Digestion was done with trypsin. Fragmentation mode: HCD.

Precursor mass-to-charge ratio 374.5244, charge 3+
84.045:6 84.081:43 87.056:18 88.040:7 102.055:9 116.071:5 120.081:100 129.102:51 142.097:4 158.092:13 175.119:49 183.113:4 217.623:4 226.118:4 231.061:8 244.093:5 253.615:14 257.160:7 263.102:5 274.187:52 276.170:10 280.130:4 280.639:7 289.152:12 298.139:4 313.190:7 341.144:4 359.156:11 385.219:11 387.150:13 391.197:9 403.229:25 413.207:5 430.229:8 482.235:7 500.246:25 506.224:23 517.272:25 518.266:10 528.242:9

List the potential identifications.
#1 FKDDVNEVR - very strong, 98%

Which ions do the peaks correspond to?
y1+ at 175.12; y2+ at 274.19; y3+ at 403.23; y4+ at 517.27; b2+ at 276.17; b3+ at 391.20; b4+ at 506.22; b4++ at 253.62; y1-NH3+ at 158.09; y2-NH3+ at 257.16; y3-H2O+ at 385.22; y4-NH3+ at 500.25; internal DD at 231.06; internal NE at 244.09; internal KDD at 359.16; Imm-E-H2O at 84.05; Imm-K-NH3 at 84.08; Imm-N at 87.06; Imm-D at 88.04; Imm-E at 102.06; Imm-F at 120.08

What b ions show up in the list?
b2, b3 and b4.

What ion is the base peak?
That peak, m/z 120.081, is Imm-F: the immonium ion of phenylalanine.

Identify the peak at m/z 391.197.
The peak at m/z 391.197 is assigned to b3+, which represents the first 3 residues (FKD), charge 1+.

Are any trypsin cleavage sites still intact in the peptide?
The missed-cleavage count is 1, with no cut after K2.